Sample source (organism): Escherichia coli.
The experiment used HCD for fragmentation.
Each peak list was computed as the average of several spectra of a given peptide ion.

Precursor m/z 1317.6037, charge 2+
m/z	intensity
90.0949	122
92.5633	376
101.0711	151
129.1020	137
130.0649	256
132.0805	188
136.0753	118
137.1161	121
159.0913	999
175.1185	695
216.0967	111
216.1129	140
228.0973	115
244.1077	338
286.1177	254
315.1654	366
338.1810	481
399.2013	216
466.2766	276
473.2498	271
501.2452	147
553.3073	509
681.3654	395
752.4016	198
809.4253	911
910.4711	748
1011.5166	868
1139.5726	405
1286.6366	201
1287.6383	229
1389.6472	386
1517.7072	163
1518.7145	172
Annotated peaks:
101.07 → Imm-Q
136.08 → Imm-Y
159.09 → Imm-W
175.12 → y1
216.10 → QS internal
216.11 → GW-CO internal
244.11 → GW internal
315.17 → b4
338.18 → y2
466.28 → y3
473.25 → a5
501.25 → b5
553.31 → y4
681.37 → y5
752.40 → y6
809.43 → y7
910.47 → y8
1011.52 → y9
1139.57 → y10
1286.64 → y11
1287.64 → y11 M+1
1389.65 → y12
1517.71 → y13
1518.71 → y13 M+1
First choice: SGIGWTGSGGEQQCFQTTGAQSKYR (prob. 99%)
Mods: none
Formula: C111H168N34O39S
Calculated mass: 2633.1929 Da
Explained intensity: 84%
Bond coverage: 15 of 24
Source protein: Maltoporin (lamB, P02943)
Protein's organism: Escherichia coli
Order not shown by the fragments: S1-G4, T6-Q12